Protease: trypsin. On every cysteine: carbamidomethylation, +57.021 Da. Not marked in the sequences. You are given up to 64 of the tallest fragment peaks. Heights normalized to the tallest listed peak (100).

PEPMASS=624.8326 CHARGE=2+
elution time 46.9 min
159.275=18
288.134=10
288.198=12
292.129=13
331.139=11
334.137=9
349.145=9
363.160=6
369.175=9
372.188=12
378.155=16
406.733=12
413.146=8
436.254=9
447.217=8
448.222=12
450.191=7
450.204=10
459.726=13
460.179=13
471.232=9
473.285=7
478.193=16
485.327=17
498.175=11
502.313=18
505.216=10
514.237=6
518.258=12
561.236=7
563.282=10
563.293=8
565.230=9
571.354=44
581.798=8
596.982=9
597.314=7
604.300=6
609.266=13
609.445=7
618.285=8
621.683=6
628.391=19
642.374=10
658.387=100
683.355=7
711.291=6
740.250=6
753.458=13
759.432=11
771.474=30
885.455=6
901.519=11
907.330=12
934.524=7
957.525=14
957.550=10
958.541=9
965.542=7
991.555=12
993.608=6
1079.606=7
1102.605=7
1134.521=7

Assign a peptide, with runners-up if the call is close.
{"SGFGEISSPVIR": "high"}

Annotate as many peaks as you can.
mz,ion
288.198,y2
292.129,b3
331.139,b4-H2O
334.137,internal FGE
349.145,b4
460.179,b5-H2O
478.193,b5
571.354,y5
658.387,y6
753.458,y7-H2O
771.474,y7
957.525,y9

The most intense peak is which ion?
What appears at m/z 658.387 is y6, namely the last 6 residues (SSPVIR), charge 1+.

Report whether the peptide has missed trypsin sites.
No missed cleavages.

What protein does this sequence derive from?
Nuclear pore complex protein Nup107 (NUP107, P57740), residues 4 to 15.

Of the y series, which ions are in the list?
y2, y5, y6, y7 and y9.